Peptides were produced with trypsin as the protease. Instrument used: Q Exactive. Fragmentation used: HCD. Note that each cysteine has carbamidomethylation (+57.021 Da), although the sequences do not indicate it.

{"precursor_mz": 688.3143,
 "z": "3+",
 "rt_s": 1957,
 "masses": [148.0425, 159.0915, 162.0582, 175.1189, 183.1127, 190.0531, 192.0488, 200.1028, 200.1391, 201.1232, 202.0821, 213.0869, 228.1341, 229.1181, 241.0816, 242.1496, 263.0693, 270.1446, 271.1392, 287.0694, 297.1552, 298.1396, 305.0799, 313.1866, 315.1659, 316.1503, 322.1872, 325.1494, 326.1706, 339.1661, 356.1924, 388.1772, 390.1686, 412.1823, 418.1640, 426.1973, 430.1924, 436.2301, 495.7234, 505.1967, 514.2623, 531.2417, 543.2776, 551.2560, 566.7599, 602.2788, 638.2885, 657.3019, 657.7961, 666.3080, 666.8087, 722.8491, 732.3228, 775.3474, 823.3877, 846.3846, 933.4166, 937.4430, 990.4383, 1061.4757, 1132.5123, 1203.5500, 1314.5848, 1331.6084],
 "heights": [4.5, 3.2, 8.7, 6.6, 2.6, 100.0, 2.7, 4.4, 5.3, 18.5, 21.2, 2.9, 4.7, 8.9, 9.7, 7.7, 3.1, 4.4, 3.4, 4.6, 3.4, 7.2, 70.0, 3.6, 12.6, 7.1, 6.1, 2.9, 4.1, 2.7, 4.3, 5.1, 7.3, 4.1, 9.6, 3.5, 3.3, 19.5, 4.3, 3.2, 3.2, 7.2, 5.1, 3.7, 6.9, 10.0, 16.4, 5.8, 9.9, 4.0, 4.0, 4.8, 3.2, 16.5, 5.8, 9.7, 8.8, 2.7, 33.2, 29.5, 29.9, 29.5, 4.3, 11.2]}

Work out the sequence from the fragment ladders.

Taking the precursor at m/z 688.3143 with its charge of 3+, we get a neutral mass of 2061.921 Da.

Series: y; read from: C-terminus; start: water plus a proton (19.018):
y1 175.1189: +156.1011 = R
y2 322.1872: +147.0683 = F
y3 436.2301: +114.0429 = N
y4 551.2560: +115.0259 = D
y5 638.2885: +87.0325 = S
y6 775.3474: +137.0589 = H
y7 846.3846: +71.0372 = A
y8 933.4166: +87.0320 = S
y9 990.4383: +57.0217 = G
y10 1061.4757: +71.0374 = A
y11 1132.5123: +71.0366 = A
y12 1203.5500: +71.0377 = A
y13 1331.6084: +128.0584 = Q
From the final y ion to the full peptide (MH+): 731.32 = an unassigned stretch

b series, N-terminal residue first, counted from a proton (1.007):
b1 190.0531: +189.0458 = M(+15.99) with the terminal +42.01
b2 305.0799: +115.0268 = D
b3 418.1640: +113.0841 = L/I
b4 505.1967: +87.0327 = S
b6 732.3228: +227.1261 = tentatively A + R, or L/I + N, or Q + V, order unknown

These steps get as far as [+42.0106]-M[+15.9949]DLS(227.1261 Da)QAAAGSAHSDNFR, leaving the gaps open. L stands for leucine or isoleucine, which have the same mass.

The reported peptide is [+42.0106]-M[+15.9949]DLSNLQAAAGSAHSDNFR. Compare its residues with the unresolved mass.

NL accounts for the 227.1261 gap (calc. 227.127).
Whole peptide: calculated 2061.917 Da, measured 2061.921.

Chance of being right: 99%
Marked peaks:
162.0582 → a1
175.1189 → y1
183.1127 → internal LS-H2O
190.0531 → b1
200.1028 → internal QA
200.1391 → internal NL-CO
201.1232 → internal LS
202.0821 → internal SN
228.1341 → internal NL
229.1181 → internal DL
241.0816 → b2-CH4SO
242.1496 → internal LQ
271.1392 → internal QAA
287.0694 → b2-H2O
297.1552 → internal LSN-H2O
298.1396 → internal DLS-H2O
305.0799 → b2
313.1866 → internal LQA
315.1659 → internal LSN
316.1503 → internal DLS
322.1872 → y2
356.1924 → internal NLQ
388.1772 → y6^2+
390.1686 → a3
418.1640 → b3
430.1924 → internal DLSN
436.2301 → y3
495.7234 → y9^2+
505.1967 → b4
531.2417 → y10^2+
551.2560 → y4
566.7599 → y11^2+
602.2788 → y12^2+
638.2885 → y5
657.3019 → y13-H2O^2+
657.7961 → y13-NH3^2+
666.3080 → y13^2+
666.8087 → y13^2+ M+1
722.8491 → y14^2+
732.3228 → b6
775.3474 → y6
823.3877 → y16^2+
846.3846 → y7
933.4166 → y8
937.4430 → y18^2+
990.4383 → y9
1061.4757 → y10
1132.5123 → y11
1203.5500 → y12
1314.5848 → y13-NH3
1331.6084 → y13